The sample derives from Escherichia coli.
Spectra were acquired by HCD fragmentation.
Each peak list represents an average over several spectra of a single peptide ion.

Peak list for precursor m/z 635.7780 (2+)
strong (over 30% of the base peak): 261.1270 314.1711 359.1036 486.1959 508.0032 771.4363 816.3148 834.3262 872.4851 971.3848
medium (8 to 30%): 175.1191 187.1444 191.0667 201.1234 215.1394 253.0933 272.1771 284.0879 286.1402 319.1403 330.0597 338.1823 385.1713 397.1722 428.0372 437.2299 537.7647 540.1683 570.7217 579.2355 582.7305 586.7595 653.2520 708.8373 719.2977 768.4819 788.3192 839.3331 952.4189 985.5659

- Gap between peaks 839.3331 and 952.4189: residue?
  The step is 113.0858; leucine or isoleucine (L/I) has residue mass 113.0841 and matches it.

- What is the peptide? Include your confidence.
  IWHDGDDLYH, 99%

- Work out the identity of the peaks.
  319.1403 y_2, 719.2977 y_6, 834.3262 y_7, 971.3848 y_8, 486.1959 y_8^2, 579.2355 y_9^2, 437.2299 b_3, 839.3331 b_7, 952.4189 b_8, 816.3148 y_7-18, 272.1771 a_2